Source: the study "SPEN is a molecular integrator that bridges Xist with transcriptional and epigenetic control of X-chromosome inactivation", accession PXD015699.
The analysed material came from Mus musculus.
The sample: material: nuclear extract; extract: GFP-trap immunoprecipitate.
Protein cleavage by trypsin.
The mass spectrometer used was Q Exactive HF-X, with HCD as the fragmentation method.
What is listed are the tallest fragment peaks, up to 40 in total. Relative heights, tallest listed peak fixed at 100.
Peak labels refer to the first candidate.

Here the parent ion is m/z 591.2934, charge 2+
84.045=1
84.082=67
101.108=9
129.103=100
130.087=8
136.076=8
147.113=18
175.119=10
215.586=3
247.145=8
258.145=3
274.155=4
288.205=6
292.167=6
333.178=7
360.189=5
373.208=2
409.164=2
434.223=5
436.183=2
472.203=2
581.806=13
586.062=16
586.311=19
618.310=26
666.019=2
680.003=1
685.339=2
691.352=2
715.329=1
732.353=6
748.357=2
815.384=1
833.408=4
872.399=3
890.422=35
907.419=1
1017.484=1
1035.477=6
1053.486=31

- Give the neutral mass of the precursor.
  Neutral mass = 2 × (m/z − 1.00728) = 1180.572 Da.

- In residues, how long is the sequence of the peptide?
  Residues: 11.

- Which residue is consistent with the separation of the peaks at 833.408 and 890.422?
  The separation is 57.014, consistent with glycine (G) at residue mass 57.021.

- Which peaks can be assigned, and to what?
  147.113: y1 +K, 333.178: y3 +GE, 434.223: y4 +T, 618.310: y6 +PS, 732.353: y7 +N, 833.408: y8 +T, 890.422: y9 +G, 1053.486: y10 +Y, 292.167: b2 +KY, 748.357: b7, 1035.477: b10 +TGE, 129.103: y1-H2O, 130.087: y1-NH3, 258.145: y2-H2O, 715.329: y7-NH3, 815.384: y8-H2O, 274.155: b2-H2O, 101.108: a1, 436.183: int YGTN, 472.203: int PSTGE, 84.045: imm E-H2O, 84.082: imm K-NH3, 136.076: imm Y

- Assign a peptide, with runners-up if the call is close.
  KYGTNPSTGEK
Confidence: almost certain, 99%
Lower-ranked matches: n/a

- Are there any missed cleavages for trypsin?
  Yes, 1; the enzyme did not cut after K1.

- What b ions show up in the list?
  b2, b7 and b10.

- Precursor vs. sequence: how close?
  The calculated m/z equals 591.2935; accordingly, the error equals -0.1 ppm.

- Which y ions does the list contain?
  y1, y3, y4, y6, y7, y8, y9 and y10.